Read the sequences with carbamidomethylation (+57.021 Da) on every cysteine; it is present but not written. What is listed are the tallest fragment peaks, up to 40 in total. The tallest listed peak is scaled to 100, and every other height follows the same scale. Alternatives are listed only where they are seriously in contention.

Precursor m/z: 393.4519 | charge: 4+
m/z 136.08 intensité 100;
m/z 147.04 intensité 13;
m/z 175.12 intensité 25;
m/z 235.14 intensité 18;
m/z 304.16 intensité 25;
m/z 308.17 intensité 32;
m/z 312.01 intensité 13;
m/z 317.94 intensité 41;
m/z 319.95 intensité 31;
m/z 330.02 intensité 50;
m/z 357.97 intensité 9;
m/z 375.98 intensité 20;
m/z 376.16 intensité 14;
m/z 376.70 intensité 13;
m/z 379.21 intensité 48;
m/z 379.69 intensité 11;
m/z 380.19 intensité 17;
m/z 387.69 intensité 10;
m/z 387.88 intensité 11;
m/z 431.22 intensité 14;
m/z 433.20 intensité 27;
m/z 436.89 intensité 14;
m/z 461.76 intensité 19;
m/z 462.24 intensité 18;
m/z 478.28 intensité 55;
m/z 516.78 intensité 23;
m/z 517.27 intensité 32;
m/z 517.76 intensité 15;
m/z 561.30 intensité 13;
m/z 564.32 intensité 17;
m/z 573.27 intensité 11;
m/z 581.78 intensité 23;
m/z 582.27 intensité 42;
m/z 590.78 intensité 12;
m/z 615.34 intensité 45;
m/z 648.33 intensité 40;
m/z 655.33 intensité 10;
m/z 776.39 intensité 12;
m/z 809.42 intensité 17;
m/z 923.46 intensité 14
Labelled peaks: y1 (175.12) | y2 (304.16) | y3 (433.20) | y4 (561.30) | y6 (776.39) | y9^2 (590.78) | y10^3 (436.89) | b5 (648.33) | b7 (923.46) | b7^2 (462.24) | y6-H2O^2 (379.69) | y9-H2O^2 (581.78) | y9-NH3^2 (582.27) | a2 (235.14) | imm Y (136.08)
Proposed sequence: YVKQEFQSKEER
Assignment confidence: confident, 99%
Other contenders: nothing close
PTMs: none
Elemental formula: C69H107N19O23
Theoretical neutral mass: 1569.7787 Da
Error: -0.1 ppm
Matched intensity: 41%
Protein match: Titin (Ttn, A2ASS6)
Protein positions: 33678-33689
Neutral mass: 1569.778 Da
Order not fixed by the main ion series: Y1-V2, Q4-E5
Another precursor seems to contribute: KQLGHHVGFR (3+, m/z 393.56): y3 (379.21) | y4 (478.28) | b5 (564.32) | y5 (615.34) | y7 (809.42)

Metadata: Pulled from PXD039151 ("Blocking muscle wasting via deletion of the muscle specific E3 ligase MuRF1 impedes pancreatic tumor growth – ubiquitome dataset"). The sample under study is from Mus musculus. Experimental condition: material: tibialis anterior muscle (pooled); extract: diGly (K-ε-GG) ubiquitin remnant peptide enrichment. enzyme=trypsin. The peptide ions were fragmented by HCD; the mass spectrometer was Orbitrap Fusion Lumos.